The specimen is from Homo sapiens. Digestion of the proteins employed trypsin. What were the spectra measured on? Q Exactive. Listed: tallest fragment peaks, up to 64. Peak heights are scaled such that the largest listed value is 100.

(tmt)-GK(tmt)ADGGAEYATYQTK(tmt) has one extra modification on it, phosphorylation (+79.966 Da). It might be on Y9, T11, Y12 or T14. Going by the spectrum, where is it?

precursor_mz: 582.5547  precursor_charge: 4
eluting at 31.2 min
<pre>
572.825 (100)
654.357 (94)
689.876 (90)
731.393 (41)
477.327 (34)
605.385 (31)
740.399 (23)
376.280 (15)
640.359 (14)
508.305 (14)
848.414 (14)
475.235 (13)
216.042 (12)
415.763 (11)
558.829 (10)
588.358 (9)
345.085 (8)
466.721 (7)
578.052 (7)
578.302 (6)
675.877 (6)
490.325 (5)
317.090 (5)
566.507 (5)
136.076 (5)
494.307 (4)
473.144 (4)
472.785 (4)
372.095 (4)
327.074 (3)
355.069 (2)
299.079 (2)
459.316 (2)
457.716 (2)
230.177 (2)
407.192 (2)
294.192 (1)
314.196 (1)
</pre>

There is a fit between b11^2 at 740.399 and y4 at 848.414 and Y12, and none between b11^2 at 740.399 and y4 at 848.414 and T11. Judged by y2 at 477.327 and y3 at 605.385, the fit is to Y12 and not to T14. Supporting ion data: b9^2 at 654.357, b10^2 at 689.876 and b11^2 at 740.399. Fit: Y12, not Y9. The site is Y12: (tmt)-GK(tmt)ADGGAEYATY(ph)QTK(tmt).

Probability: 98%
Ions assigned: 136.076 is imm Y, 216.042 is imm Y(ph), 294.192 is y3-H2O^2, 317.090 is int(TY(ph)-CO), 327.074 is int(TY(ph)-H2O), 345.085 is int(TY(ph)), 372.095 is int(Y(ph)Q), 376.280 is y1, 415.763 is b4^2, 459.316 is y2-H2O, 466.721 is y5-NH3^2, 472.785 is b6^2, 473.144 is int(TY(ph)Q), 475.235 is y5^2, 477.327 is y2, 508.305 is b7^2, 572.825 is b8^2, 578.052 is parent-H2O^4, 578.302 is parent-NH3^4, 588.358 is y3-NH3, 605.385 is y3, 654.357 is b9^2, 689.876 is b10^2, 731.393 is b11-H2O^2, 740.399 is b11^2, 848.414 is y4